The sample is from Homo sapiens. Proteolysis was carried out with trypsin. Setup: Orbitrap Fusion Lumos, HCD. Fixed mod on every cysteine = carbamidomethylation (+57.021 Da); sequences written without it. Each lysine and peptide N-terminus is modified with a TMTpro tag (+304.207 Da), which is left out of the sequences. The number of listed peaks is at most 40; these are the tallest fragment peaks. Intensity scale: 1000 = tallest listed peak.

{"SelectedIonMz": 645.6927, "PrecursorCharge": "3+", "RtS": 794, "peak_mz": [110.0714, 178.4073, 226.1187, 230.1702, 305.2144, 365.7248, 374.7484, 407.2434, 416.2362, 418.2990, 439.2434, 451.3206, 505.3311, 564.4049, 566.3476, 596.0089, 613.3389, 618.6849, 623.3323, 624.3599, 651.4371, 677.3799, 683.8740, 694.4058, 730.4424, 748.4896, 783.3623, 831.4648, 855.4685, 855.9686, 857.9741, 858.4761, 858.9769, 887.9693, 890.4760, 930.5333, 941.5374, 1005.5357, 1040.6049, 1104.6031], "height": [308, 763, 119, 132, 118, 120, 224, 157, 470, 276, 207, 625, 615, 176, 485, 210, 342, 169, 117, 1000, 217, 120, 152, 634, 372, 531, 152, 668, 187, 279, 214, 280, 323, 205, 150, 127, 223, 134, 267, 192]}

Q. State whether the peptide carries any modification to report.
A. Yes, specifically oxidation on M5.

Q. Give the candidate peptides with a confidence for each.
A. LSPQM[Oxidation]QVHQDK
Reliability: 99%

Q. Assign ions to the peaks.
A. imm H 110.0714, internal PQ 226.1187, intact tag 305.2144, y4 2+ 416.2362, b1 418.2990, y1 451.3206, b2 505.3311, y2 566.3476, precursor-CH4SO 3+ 624.3599, y3-NH3 677.3799, y3 694.4058, b4 730.4424, y4 831.4648, y5 930.5333, b6-CH4SO 941.5374, b6 1005.5357, b7-CH4SO 1040.6049, b7 1104.6031